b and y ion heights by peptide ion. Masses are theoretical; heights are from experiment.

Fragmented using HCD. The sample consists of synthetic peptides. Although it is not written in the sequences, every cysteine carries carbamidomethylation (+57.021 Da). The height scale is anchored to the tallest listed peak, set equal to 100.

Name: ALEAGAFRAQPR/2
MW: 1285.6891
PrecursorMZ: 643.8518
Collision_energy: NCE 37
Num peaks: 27
175.1190 28 y1
185.1284 100 b2
272.1717 32 y2
314.1711 34 b3
385.2082 3 b4
387.7221 4 y6(2+)
400.2303 10 y3
423.2407 5 y7(2+)
442.2296 4 b5
451.7514 10 y8(2+)
471.2674 31 y4
487.2700 100 y9(2+)
513.2667 4 b6
551.7913 16 y10(2+)
556.7960 1 b11(2+)
608.3333 13 y11(2+)
627.3685 2 y5
660.3351 2 b7
774.4370 3 y6
816.4363 11 b8
845.4741 2 y7
887.4734 5 b9
902.4955 6 y8
973.5327 8 y9
1015.5320 22 b10
1102.5752 6 y10
1112.5847 4 b11

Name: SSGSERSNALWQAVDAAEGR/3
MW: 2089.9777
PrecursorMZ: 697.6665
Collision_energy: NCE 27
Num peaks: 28
175.0713 2 b2
175.1190 2 y1
232.1404 10 y2
359.1799 2 y7(2+)
361.1830 8 y3
432.2201 15 y4
438.6939 11 b9(2+)
458.7278 4 y9(2+)
495.2360 8 b10(2+)
503.2572 33 y5
551.7675 10 y10(2+)
588.2756 26 b11(2+)
604.2686 1 b6
618.2842 77 y6
652.3049 29 b12(2+)
687.8235 45 b13(2+)
717.3526 75 y7
737.3577 4 b14(2+)
788.3897 93 y8
805.3435 5 b8
876.3806 28 b9
916.4483 45 y9
958.9641 9 y18(2+)
989.4647 100 b10
1102.5276 16 y10
1175.5439 27 b11
1303.6025 4 b12
1374.6396 3 b13

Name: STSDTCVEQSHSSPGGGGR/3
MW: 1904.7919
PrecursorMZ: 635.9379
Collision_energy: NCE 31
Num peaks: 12
189.0870 33 b2
500.2576 24 y6
578.2605 20 y12(2+)
587.2896 24 y7
627.7947 47 y13(2+)
674.3217 19 y8
707.8101 36 y14(2+)
758.3339 41 y15(2+)
815.8474 39 y16(2+)
859.3633 100 y17(2+)
1026.4712 10 y11
1155.5138 7 y12

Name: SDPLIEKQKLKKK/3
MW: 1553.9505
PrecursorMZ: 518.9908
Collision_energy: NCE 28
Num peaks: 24
147.1128 3 y1
203.0663 28 b2
275.2078 2 y2
300.1190 2 b3
322.7445 1 y5(2+)
386.7738 1 y6(2+)
403.3027 1 y3
413.2031 2 b4
450.8213 4 y7(2+)
515.3426 6 y8(2+)
516.3868 2 y4
526.2871 1 b5
571.8846 18 y9(2+)
628.4266 12 y10(2+)
640.8823 1 b11(2+)
644.4818 1 y5
655.3297 1 b6
676.9530 100 y11(2+)
704.9297 3 b12(2+)
734.4665 2 y12(2+)
772.5403 1 y6
900.6353 1 y7
1029.6779 1 y8
1142.7620 1 y9

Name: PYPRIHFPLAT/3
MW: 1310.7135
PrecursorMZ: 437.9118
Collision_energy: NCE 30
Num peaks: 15
120.0655 57 y1
191.1026 14 y2
261.1234 15 b2
358.1761 1 b3
382.7137 39 b6(2+)
456.2480 100 b7(2+)
504.7743 38 b8(2+)
514.2772 2 b4
526.3060 1 y9(2+)
548.3079 4 y5
561.3163 14 b9(2+)
596.8349 2 b10(2+)
627.3613 2 b5
764.4202 21 b6
911.4886 22 b7

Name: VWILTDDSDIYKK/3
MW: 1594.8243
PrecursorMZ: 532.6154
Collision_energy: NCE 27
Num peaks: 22
147.1128 6 y1
275.2078 4 y2
286.1550 61 b2
377.2107 4 y6(2+)
399.2391 8 b3
434.7242 4 y7(2+)
438.2711 5 y3
492.2376 4 y8(2+)
512.3231 1 b4
542.7615 35 y9(2+)
551.3552 5 y4
599.3035 59 y10(2+)
655.8455 100 y11(2+)
666.3821 4 y5
728.3978 1 b6
748.8852 27 y12(2+)
753.4141 7 y6
843.4247 1 b7
868.4411 8 y7
983.4680 13 y8
1084.5157 39 y9
1197.5997 11 y10

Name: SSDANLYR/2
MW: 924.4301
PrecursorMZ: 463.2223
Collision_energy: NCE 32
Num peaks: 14
175.0713 33 b2
175.1190 24 y1
283.1583 1 y4(2+)
290.0983 22 b3
318.6768 1 y5(2+)
338.1823 32 y2
361.1354 2 b4
451.2664 28 y3
475.1783 1 b5
565.3093 53 y4
588.2624 1 b6
636.3464 70 y5
751.3734 100 y6
838.4053 14 y7

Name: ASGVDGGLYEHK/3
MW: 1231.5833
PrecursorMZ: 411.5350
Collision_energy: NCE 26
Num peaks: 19
147.1128 15 y1
159.0764 40 b2
216.0979 2 b3
284.1717 20 y2
288.6425 5 y4(2+)
315.1663 3 b4
345.1845 4 y5(2+)
373.6952 3 y6(2+)
402.2060 28 y7(2+)
413.2143 11 y3
459.7194 68 y8(2+)
509.2536 33 y9(2+)
537.7643 100 y10(2+)
576.2776 37 y4
581.2804 87 y11(2+)
689.3617 7 y5
746.3832 17 y6
803.4046 37 y7
918.4316 88 y8

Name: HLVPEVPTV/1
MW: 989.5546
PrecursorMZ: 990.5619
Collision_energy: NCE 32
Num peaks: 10
219.1339 6 y2
251.1503 76 b2
316.1867 93 y3
350.2187 100 b3
415.2551 12 y4
576.3140 41 b5
641.3505 39 y6
675.3824 48 b6
740.4189 10 y7
873.4828 2 b8

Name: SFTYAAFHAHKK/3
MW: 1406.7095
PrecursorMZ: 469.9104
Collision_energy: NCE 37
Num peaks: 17
147.1128 60 y1
235.1077 100 b2
275.2078 51 y2
310.6850 26 y5(2+)
336.1554 60 b3
384.2192 17 y6(2+)
412.2667 55 y3
419.7378 30 y7(2+)
455.2563 52 y8(2+)
483.3038 60 y4
536.7880 21 y9(2+)
587.3118 19 y10(2+)
620.3627 61 y5
767.4311 40 y6
838.4683 49 y7
909.5054 83 y8
1072.5687 6 y9